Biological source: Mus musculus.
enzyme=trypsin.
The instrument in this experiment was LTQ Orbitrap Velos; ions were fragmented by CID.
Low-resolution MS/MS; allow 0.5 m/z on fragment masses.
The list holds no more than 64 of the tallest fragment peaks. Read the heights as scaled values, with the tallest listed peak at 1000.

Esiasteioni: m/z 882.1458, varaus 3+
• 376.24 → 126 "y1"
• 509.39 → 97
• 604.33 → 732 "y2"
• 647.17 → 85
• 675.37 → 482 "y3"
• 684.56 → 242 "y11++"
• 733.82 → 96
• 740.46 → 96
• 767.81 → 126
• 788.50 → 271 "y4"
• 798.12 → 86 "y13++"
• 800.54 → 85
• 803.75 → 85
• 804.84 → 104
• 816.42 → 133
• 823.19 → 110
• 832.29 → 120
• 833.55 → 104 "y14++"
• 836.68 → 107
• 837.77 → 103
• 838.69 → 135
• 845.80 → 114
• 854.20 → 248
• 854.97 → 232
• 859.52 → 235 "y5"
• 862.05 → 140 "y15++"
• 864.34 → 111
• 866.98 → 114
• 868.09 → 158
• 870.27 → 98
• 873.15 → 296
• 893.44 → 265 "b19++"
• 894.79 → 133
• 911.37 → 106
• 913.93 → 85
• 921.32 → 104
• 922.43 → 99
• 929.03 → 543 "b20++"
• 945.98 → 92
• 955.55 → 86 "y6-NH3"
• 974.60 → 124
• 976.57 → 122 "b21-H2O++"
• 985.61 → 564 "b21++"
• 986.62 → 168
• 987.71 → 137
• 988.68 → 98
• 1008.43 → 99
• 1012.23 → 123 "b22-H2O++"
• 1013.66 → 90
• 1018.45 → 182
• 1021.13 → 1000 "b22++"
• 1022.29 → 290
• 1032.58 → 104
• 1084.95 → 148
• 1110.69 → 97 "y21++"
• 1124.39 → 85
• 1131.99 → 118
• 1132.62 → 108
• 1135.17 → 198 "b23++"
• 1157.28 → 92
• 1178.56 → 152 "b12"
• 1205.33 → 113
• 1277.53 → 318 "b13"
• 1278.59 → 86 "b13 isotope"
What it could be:
- NFYGGNGIVGAQVPLGAGIALAC(nem)K(tmt) (0.99)
Theoretical neutral mass: 2643.4046 Da
Precursor mass error: +4.2 ppm
Protein: Pyruvate dehydrogenase E1 component subunit alpha, somatic form, mitochondrial (Pdha1, P35486)
Location: 159-182
Stretches of unproven order: N1-Y3, G4-V9, P14-I19